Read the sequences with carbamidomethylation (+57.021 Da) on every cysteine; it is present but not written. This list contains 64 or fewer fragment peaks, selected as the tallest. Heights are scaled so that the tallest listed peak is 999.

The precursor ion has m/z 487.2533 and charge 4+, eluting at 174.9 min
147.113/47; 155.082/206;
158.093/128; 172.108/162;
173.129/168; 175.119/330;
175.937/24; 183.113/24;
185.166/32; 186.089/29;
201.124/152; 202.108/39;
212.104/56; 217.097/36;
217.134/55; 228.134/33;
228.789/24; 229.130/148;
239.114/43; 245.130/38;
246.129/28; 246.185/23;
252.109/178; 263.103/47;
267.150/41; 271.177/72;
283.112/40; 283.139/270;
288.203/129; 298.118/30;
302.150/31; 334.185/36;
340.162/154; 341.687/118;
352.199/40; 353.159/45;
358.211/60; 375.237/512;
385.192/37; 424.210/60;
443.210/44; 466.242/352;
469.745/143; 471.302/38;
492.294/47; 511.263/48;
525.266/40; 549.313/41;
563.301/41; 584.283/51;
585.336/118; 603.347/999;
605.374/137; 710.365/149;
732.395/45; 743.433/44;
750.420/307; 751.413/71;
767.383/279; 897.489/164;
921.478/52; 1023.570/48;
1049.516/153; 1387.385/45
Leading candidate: ITHNPFGPGQFFDLSIR
Conf.: almost certain
Calculated monoisotopic mass: 1944.9846 Da
Explained intensity: 77%
Cleavages seen: 11 of 16
Taxon: Homo sapiens
Order not fixed by the main ion series: I1-H3, P8-Q10, D13-L14
What each peak is: 603.35 [y5]; 375.24 [y3]; 466.24 [b4]; 175.12 [y1]; 750.42 [y6]; 767.38 [b7]; 283.14 [int PGQ]; 155.08 [int GP]; 252.11 [int HN]; 173.13 [int LS-CO]; 897.49 [y7]; 340.16 [int GPGQ]; 1049.52 [b10]; 201.12 [int LS]; 710.37 [b6]; 288.20 [y2]; 158.09 [y1-NH3]; 585.34 [y5-H2O]; 271.18 [y2-NH3]; 358.21 [y3-NH3]; 424.21 [b8-NH3 2+]; 212.10 [int NP]; 217.13 [int PF-CO]; 584.28 [int PFGPGQ]; 263.10 [int FD]; 732.40 [y6-H2O]; 353.16 [int THN]; 239.11 [int TH]; 563.30 [b5]; 352.20 [b3]; 525.27 [b10 2+]; 245.13 [int PF]; 334.19 [b3-H2O]; 302.15 [int PFG]; 186.09 [int GQ]; 183.11 [int LS-H2O]

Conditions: Derived from Homo sapiens. Sample details: material: colon mucosa biopsy; clinical group: rheumatoid arthritis, gastrointestinal healthy; method: label-free LC-MS/MS, Q Exactive Plus, positive DDA. The sample was digested using trypsin. Fragmented by HCD.